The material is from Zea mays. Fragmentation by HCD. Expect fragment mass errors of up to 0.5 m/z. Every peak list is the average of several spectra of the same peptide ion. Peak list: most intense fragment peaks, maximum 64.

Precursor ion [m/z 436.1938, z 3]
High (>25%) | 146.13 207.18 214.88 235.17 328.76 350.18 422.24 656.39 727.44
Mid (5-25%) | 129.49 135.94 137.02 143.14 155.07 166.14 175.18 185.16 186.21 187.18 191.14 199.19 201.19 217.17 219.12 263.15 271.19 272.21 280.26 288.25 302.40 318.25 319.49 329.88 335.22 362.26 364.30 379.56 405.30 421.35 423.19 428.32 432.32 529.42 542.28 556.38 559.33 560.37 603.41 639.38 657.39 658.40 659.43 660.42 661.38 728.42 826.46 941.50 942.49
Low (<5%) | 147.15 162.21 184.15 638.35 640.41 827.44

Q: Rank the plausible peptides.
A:
* MSFDVAPHSC[Carbamidomethyl]R	high, 99%

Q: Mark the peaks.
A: y(1) at 175.18, y(2) at 335.22, y(3) at 422.24, y(4) at 559.33, y(4)²⁺ at 280.26, y(5) at 656.39, y(5)²⁺ at 328.76, y(6) at 727.44, y(6)²⁺ at 364.30, y(7) at 826.46, y(8) at 941.50, b(2) at 219.12, y(4)-NH3 at 542.28, y(5)-H2O at 638.35, y(5)-NH3 at 639.38, b(2)-H2O at 201.19, a(2) at 191.14, y(3)+i at 423.19, y(4)+i at 560.37, y(5)-NH3+i at 640.41, y(5)+i at 657.39, y(6)+i at 728.42, y(7)+i at 827.44, y(8)+i at 942.49

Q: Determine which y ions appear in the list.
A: y1, y2, y3, y4, y5, y6, y7 and y8.

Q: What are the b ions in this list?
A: b2.

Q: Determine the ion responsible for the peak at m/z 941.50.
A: The peak at m/z 941.50 comes from y(8), that is, the last 8 residues (DVAPHSCR), charge 1+.